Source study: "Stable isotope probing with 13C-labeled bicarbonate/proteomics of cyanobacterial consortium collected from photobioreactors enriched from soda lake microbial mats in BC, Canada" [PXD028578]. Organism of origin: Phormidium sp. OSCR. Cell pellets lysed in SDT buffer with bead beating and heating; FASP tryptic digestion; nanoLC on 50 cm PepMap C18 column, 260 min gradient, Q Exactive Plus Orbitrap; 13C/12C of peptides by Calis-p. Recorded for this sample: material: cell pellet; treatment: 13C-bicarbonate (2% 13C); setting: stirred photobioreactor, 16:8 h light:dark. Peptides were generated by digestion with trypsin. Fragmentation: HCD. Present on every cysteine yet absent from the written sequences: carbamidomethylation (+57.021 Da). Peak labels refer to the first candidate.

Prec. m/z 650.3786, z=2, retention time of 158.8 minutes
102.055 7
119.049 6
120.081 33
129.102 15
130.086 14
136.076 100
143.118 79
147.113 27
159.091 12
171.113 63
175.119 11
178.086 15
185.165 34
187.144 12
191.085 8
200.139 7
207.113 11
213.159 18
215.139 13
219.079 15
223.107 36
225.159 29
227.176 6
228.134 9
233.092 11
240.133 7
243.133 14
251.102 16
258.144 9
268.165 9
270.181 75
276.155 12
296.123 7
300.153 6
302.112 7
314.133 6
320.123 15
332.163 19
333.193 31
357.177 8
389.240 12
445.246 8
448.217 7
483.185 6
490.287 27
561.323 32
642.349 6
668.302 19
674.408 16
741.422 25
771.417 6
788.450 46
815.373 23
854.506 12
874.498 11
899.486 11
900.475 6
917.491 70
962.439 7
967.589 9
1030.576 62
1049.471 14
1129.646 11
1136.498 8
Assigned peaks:
102.055 Imm-E
129.102 y1-H2O+
130.086 y1-NH3+
143.118 a2+
147.113 y1+
171.113 b2+
185.165 int(LV-CO)
187.144 int(TL-CO)
200.139 int(NL-CO)
213.159 int(LV)
215.139 int(TL)
228.134 int(NL)
243.133 int(LE)
258.144 y2-H2O+
270.181 b3+
276.155 y2+
357.177 int(LEN)
389.240 y3+
490.287 y4+
561.323 y5+
674.408 y6+
771.417 y7-NH3+
788.450 y7+
899.486 y8-H2O+
917.491 y8+
1030.576 y9+
1129.646 y10+
Proposed peptide: GLVLENLATLEK, probability 0.99
Mods: none
Formula: C58H102N14O19
Cleavages seen: 10 of 11
Neutral mass: 1298.743 Da
Order not shown by the fragments: G1-L2